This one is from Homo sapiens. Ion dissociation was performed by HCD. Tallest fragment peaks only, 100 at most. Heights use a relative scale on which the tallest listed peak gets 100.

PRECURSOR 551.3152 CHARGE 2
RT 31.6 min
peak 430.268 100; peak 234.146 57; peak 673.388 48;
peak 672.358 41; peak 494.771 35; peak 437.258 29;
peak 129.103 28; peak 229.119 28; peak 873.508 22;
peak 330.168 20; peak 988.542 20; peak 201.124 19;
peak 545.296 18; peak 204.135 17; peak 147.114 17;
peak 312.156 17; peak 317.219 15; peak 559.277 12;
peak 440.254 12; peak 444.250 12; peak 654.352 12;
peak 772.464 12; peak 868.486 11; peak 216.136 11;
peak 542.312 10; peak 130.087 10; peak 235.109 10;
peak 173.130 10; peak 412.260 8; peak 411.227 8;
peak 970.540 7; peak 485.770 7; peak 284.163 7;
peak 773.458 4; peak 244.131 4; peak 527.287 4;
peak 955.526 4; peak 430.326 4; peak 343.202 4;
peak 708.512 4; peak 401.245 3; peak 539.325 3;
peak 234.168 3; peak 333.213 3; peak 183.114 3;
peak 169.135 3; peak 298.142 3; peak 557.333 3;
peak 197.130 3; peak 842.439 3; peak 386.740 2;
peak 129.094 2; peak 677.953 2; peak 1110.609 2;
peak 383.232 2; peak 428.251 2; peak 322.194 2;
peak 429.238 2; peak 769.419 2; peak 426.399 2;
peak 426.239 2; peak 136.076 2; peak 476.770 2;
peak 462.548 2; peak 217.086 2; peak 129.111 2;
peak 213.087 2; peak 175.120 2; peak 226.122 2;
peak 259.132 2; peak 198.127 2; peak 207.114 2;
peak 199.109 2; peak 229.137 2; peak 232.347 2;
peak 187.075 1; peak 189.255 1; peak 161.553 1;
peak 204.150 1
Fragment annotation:
147.114,y1 +K
234.146,y2 +S
333.213,y3 +V
430.268,y4 +P
545.296,y5 +D
673.388,y6 +K
772.464,y7 +V
873.508,y8 +T
437.258,y8++
988.542,y9 +D
494.771,y9++
229.119,b2 +ID
330.168,b3 +T
429.238,b4 +V
557.333,b5 +K
672.358,b6 +D
769.419,b7 +P
868.486,b8 +V
955.526,b9 +S
129.103,y1-H2O
130.087,y1-NH3
216.136,y2-H2O
412.260,y4-H2O
527.287,y5-H2O
428.251,y8-H2O++
485.770,y9-H2O++
312.156,b3-H2O
411.227,b4-H2O
539.325,b5-H2O
654.352,b6-H2O
201.124,a2
401.245,a4
542.312,precursor-H2O++
169.135,int PV-CO
197.130,int PV
213.087,int DP
244.131,int KD
284.163,int PVS
343.202,int VKD
440.254,int VKDP
444.250,int DTVK
Peptide: IDTVKDPVSK
ID confidence: 99%
Elemental formula: C48H84N12O17
Theoretical neutral mass: 1100.6077 Da
Error: +7.4 ppm
Protein: Casein kinase II subunit alpha' (CSNK2A2, P19784)
Protein's organism: Homo sapiens